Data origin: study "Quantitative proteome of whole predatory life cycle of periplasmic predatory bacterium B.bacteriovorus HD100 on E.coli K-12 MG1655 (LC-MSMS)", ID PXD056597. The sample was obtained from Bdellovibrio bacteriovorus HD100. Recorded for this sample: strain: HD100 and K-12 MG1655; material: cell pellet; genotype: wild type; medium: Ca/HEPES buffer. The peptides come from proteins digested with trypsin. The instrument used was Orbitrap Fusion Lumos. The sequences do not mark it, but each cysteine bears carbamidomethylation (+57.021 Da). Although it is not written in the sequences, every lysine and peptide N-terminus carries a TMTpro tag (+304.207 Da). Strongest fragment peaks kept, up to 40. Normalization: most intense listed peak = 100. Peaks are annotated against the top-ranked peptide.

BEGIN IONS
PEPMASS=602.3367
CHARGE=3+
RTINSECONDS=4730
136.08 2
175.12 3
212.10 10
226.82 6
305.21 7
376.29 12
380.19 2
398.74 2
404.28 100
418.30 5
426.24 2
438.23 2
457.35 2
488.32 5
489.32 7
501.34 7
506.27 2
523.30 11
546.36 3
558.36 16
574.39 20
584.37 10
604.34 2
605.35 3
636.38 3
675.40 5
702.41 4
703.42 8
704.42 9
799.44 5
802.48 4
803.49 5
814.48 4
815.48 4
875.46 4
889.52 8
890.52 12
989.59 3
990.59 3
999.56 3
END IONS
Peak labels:
| m/z | ion |
|---|---|
| 523.30 | y5+ |
| 305.21 | intact tag |
| 675.40 | b3+ |
| 799.44 | y7+ |
| 418.30 | b1+ |
| 875.46 | b5-H2O+ |
| 546.36 | b2+ |
| 175.12 | y1+ |
| 636.38 | y6+ |
| 999.56 | y9+ |
| 136.08 | immonium Y |
| 506.27 | y5-NH3+ |
| 426.24 | y4+ |
ID: IQEMSIYIPPGPR
Reliability: fairly confident, 90%
Modifications: only the fixed ones
Formula: C76[13C]7H134N18[15N]2O22S
Monoisotopic mass: 1803.9878 Da
Precursor error: +0.3 ppm
Bonds covered: 9 of 12
From protein: Energy-dependent translational throttle protein EttA (ettA, Q6MNC7)
Observed mass: 1803.988 Da
Stretches of unproven order: S5-I6, P10-P12